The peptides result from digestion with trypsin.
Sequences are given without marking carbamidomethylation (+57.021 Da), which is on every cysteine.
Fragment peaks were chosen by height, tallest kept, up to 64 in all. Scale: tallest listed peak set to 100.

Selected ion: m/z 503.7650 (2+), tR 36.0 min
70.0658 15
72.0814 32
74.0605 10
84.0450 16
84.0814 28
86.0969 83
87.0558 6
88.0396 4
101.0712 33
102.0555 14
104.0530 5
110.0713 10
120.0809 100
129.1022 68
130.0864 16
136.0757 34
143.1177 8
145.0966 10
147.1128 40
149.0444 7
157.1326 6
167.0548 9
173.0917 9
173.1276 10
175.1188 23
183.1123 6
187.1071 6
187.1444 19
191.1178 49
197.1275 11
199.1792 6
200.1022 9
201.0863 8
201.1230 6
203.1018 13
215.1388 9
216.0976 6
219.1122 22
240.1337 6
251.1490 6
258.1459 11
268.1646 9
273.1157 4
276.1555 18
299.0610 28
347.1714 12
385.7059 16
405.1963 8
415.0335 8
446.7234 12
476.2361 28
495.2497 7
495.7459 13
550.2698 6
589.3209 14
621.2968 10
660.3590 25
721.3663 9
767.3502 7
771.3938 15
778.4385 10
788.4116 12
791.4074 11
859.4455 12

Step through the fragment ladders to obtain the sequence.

The precursor, m/z 503.7650 with charge state 2+, has neutral mass 1005.515 Da.

The y-ion series, read from the C-terminus, with a start of 19.018 (water plus a proton):
y1 147.1128: +128.0950 = K
y2 276.1555: +129.0427 = E
y3 405.1963: +129.0408 = E
y4 476.2361: +71.0398 = A
y5 589.3209: +113.0848 = L/I
y6 660.3590: +71.0381 = A
y7 788.4116: +128.0526 = Q
y8 859.4455: +71.0339 = A
Whole peptide (MH+) minus the last y ion: 147.08 = F

b ions in order from the N-terminus, measured from a proton (1.007):
b2 219.1122: +218.1049 = perhaps A + F (order unknown)
b3 347.1714: +128.0592 = Q

Matched peptide: FAQALAEEK. Calculated mass: 1005.513 Da. The mass differences alone cannot distinguish L from I.

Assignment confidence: very strong, 99%
Peak labels: immonium E-H2O 84.0450, immonium K-NH3 84.0814, immonium L/I 86.0969, immonium Q 101.0712, immonium E 102.0555, immonium F 120.0809, y1-H2O 129.1022, y1-NH3 130.0864, y1 147.1128, internal-AE-CO 173.0917, a2 191.1178, internal-AQ 200.1022, internal-AE 201.0863, b2 219.1122, y2-H2O 258.1459, y2 276.1555, b3 347.1714, y7-H2O^2+ 385.7059, y3 405.1963, y4 476.2361, p-NH3^2+ 495.2497, y5 589.3209, y6 660.3590, y7-NH3 771.3938, y7 788.4116, y8 859.4455